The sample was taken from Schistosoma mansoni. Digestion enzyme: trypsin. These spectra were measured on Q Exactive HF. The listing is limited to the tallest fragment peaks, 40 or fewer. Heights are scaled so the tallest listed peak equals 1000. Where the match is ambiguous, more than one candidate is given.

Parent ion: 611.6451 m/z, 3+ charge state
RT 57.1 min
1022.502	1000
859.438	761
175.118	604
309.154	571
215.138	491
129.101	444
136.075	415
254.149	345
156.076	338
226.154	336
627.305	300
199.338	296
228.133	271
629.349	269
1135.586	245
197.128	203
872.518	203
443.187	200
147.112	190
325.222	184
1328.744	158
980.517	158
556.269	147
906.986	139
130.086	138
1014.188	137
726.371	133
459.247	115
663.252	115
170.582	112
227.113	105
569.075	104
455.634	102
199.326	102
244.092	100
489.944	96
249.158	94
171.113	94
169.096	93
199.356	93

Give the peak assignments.
175.118	y_1+
459.247	y_3+
629.349	y_5+
859.438	y_7+
1022.502	y_8+
1135.586	y_9+
171.113	b_2+
228.133	b_3+
136.075	imm Y

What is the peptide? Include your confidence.
IGGVQNEIYTEGLHFR
P(correct): 99%
Other candidates: none

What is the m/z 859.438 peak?
The peak at m/z 859.438 belongs to y_7+, i.e. the last 7 residues (TEGLHFR), charge 1+.